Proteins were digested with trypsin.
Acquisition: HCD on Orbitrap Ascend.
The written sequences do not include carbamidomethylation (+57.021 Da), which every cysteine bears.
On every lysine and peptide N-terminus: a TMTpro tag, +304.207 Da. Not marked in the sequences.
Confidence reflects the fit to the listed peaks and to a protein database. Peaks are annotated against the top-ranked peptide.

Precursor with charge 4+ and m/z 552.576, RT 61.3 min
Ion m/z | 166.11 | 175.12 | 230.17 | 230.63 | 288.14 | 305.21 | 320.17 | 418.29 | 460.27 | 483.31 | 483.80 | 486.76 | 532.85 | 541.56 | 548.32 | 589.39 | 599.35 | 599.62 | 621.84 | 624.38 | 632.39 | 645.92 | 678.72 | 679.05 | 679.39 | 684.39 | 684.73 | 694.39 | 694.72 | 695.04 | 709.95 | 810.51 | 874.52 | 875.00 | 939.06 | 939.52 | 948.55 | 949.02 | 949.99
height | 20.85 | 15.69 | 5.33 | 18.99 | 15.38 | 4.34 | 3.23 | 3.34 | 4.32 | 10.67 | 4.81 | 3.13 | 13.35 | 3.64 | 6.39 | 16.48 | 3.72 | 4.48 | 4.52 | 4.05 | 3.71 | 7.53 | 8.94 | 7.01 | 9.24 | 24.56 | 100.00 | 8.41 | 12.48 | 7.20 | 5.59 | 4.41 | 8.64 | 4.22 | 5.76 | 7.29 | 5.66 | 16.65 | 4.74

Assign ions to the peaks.
y2^2	166.11
y1	175.12
y3^2	230.63
y4^2	288.14
cleaved tag	305.21
b1	418.29
y3	460.27
b3^2	483.31
b4^2	532.85
parent-NH3^4	548.32
b5^2	589.39
y10^2	621.84
b6^2	645.92
b7^2	709.95
b10^2	874.52

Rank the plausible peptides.
LKDVLLQVDDERR [very strong, 99%]

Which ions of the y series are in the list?
y1, y2, y3, y4 and y10.

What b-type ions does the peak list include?
b1, b3, b4, b5, b6, b7 and b10.

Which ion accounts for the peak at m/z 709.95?
The signal at m/z 709.95 corresponds to b7^2, namely the first 7 residues (LKDVLLQ), charge 2+.

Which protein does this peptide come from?
Myosin-9 (MYH9, P35579, Homo sapiens), residues 1844 to 1856 (shared; other genes: 2).